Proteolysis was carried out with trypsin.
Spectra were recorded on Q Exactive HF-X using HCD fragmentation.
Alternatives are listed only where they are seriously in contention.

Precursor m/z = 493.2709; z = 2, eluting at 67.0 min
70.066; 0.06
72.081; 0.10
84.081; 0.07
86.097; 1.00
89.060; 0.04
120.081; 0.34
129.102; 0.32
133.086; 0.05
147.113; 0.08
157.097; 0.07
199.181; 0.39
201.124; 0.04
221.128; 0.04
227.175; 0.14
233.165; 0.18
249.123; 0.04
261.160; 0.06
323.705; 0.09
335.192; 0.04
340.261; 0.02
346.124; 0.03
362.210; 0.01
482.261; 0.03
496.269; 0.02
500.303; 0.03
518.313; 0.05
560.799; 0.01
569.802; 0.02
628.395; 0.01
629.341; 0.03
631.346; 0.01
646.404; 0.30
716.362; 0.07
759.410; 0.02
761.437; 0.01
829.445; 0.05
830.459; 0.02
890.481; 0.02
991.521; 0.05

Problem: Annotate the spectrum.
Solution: 72.081: imm(V), 84.081: imm(K-NH3), 86.097: imm(L/I), 120.081: imm(F), 129.102: a2, 147.113: y1, 157.097: b2, 201.124: internal LS, 335.192: y3, 482.261: y4, 716.362: y6, 829.445: y7

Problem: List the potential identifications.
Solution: GVLSFFSTK (0.99)

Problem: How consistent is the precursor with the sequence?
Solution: Theoretical m/z 493.2713; mass error -0.8 ppm.

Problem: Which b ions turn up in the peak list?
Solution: b2.